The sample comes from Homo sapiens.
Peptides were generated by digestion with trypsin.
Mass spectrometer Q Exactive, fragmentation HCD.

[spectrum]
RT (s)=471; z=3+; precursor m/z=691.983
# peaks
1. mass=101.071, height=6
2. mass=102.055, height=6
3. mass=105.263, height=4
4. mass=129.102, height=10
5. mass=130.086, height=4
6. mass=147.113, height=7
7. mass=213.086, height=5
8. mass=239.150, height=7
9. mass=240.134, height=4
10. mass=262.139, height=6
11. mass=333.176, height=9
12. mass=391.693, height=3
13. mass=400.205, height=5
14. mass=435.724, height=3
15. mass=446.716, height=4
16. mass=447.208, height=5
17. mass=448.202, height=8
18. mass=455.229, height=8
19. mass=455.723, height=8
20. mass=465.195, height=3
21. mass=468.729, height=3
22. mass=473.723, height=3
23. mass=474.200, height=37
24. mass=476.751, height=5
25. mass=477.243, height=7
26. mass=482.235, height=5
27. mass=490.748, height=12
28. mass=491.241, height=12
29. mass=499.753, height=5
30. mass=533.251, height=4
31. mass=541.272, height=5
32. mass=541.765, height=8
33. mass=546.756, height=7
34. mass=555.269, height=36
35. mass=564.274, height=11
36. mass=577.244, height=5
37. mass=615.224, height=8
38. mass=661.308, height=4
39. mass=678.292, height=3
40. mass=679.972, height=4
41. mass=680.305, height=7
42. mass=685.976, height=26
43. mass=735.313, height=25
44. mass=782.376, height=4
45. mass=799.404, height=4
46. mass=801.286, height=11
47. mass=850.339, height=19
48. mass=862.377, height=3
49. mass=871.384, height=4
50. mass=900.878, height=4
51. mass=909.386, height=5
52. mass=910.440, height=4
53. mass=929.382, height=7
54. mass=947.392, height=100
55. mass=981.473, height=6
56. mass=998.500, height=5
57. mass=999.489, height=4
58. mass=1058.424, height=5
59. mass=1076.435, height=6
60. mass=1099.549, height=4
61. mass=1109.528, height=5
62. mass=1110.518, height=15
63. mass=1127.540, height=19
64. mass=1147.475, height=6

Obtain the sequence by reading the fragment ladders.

For the precursor at m/z 691.983 in charge state 3+, the neutral mass is 2072.927 Da.

y-ion ladder, read starting at the C-terminus, from H2O plus a proton (19.018):
y1 147.113: +128.095 = K
y2 262.139: +115.026 = D
y3 333.176: +71.037 = A
y4 448.202: +115.026 = D
y5 577.244: +129.042 = E
y6 678.292: +101.048 = T
y7 735.313: +57.021 = G
y8 850.339: +115.026 = D
y9 947.392: +97.053 = P
y10 1076.435: +129.043 = E
y11 1147.475: +71.040 = A
The gap from the last y ion to the whole peptide (MH+) is 926.46, which corresponds to a stretch of undetermined residues

From a start of one proton (1.007), the b ions read from the N-terminal end:
b(n) 799.404: +798.397 = a stretch of undetermined residues
b(n) 998.500: +199.096 = maybe A + Q; order not shown
b(n) 1127.540: +129.040 = E

b 799.404 plus y 1147.475 differs from the neutral mass plus two protons by 128.06 = Q

Result: [798.397 Da]QAEPDGTEDADK, incomplete where a mass is shown.

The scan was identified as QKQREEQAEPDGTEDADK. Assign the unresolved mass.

The gap of 798.397 is QKQREE, calculated 798.398.
The whole peptide comes to 2072.925 Da, against 2072.927 measured.

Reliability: 99%
Assigned peaks: a1 101.071 | E immonium 102.055 | y1-H2O 129.102 | y1-NH3 130.086 | y1 147.113 | int. PD 213.086 | b2-H2O 239.150 | b2-NH3 240.134 | y2 262.139 | y3 333.176 | b6-NH3++ 391.693 | b6++ 400.205 | y4 448.202 | b7-H2O++ 455.229 | b7-NH3++ 455.723 | y9-H2O++ 465.195 | y9++ 474.200 | b8-H2O++ 490.748 | b8-NH3++ 491.241 | b8++ 499.753 | b9-H2O++ 555.269 | b9++ 564.274 | y5 577.244 | int. PDGTED 615.224 | b11-H2O++ 661.308 | y6 678.292 | parent-H2O+++ 685.976 | y7 735.313 | b6-NH3 782.376 | b6 799.404 | y8 850.339 | b15-H2O++ 862.377 | b15++ 871.384 | y16-NH3++ 900.878 | y16++ 909.386 | b7-NH3 910.440 | y9-H2O 929.382 | y9 947.392 | b8-NH3 981.473 | b8 998.500 | y10-H2O 1058.424 | y10 1076.435 | a9 1099.549 | b9-H2O 1109.528 | b9-NH3 1110.518 | b9 1127.540 | y11 1147.475